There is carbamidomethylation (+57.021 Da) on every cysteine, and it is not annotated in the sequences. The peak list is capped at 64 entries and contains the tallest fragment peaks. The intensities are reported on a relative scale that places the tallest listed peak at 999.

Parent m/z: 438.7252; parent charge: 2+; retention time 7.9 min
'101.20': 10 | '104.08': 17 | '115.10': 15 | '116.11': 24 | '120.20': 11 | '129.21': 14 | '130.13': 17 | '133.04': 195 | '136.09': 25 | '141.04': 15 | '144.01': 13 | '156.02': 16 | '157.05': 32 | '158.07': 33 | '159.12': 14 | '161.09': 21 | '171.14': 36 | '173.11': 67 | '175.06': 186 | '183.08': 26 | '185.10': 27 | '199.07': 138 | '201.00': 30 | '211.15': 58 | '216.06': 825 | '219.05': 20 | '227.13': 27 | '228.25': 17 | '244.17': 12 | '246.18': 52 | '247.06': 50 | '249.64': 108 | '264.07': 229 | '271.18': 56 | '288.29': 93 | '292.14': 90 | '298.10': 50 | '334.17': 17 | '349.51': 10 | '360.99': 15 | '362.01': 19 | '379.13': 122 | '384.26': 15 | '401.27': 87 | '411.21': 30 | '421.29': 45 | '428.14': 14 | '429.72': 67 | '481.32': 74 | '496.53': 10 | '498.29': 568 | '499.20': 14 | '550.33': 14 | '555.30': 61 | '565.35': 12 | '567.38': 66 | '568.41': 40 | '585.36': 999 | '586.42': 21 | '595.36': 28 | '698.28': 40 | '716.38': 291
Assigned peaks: 175.06 y1 | 288.29 y2 | 401.27 y3 | 498.29 y4 | 249.64 y4^2+ | 585.36 y5 | 716.38 y6 | 292.14 b2 | 379.13 b3 | 157.05 y1-H2O | 158.07 y1-NH3 | 271.18 y2-NH3 | 481.32 y4-NH3 | 567.38 y5-H2O | 133.04 a1 | 264.07 a2 | 429.72 p-H2O^2+ | 499.20 y4 M+1 | 586.42 y5 M+1
Best hit: CMSPLLR
Match probability: 99%
Chemical formula: C36H65N11O10S2; Mass error: +0.1 ppm; Matched intensity: 62%; Backbone bonds with an ion: 6 of 6; Measured neutral mass: 875.436 Da; Residues the ladder does not order: none

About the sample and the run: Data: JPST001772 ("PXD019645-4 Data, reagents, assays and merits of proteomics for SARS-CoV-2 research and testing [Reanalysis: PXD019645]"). Spectral libraries for DIA and PRM assays of viral proteins were also generated. Digestion of the proteins employed trypsin. The data come from Orbitrap Fusion Lumos. The fragment scans are low resolution (about ±0.5 m/z).